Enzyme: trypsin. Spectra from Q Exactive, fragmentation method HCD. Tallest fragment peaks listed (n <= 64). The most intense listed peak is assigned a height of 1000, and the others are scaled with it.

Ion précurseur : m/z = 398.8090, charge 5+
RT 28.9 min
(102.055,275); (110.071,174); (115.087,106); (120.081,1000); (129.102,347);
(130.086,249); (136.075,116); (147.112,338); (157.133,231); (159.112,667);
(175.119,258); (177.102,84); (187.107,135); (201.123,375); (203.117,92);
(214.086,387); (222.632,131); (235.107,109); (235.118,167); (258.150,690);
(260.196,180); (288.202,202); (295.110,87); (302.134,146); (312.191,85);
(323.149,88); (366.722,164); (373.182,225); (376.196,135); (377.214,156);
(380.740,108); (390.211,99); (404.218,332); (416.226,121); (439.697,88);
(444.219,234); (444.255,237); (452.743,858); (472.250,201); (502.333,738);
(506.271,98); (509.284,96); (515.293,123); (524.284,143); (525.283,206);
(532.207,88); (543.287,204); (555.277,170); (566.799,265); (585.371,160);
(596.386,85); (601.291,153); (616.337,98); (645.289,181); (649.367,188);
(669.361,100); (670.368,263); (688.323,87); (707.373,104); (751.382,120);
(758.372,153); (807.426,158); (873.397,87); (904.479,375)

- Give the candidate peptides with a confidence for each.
  ASREVESVDLPHC[Carbamidomethyl]HLIK [99%]

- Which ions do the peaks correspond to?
  y1 at 147.112; y2 at 260.196; y5 at 670.368; y6 at 807.426; y6++ at 404.218; y7 at 904.479; y7++ at 452.743; y8++ at 509.284; y9++ at 566.799; y10++ at 616.337; b4 at 444.219; b5 at 543.287; y1-H2O at 129.102; y1-NH3 at 130.086; a4 at 416.226; a5 at 515.293; int. SVD at 302.134; int. SRE at 373.182; int. SREV at 472.250; int. PHC[Carbamidomethyl]H at 532.207; int. PHC[Carbamidomethyl]HL at 645.289; int. PHC[Carbamidomethyl]HLI at 758.372; imm(E) at 102.055; imm(H) at 110.071

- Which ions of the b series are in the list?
  b4 and b5.

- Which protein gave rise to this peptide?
  Serum paraoxonase/arylesterase 2 (PON2, Q15165), residues 30 to 46.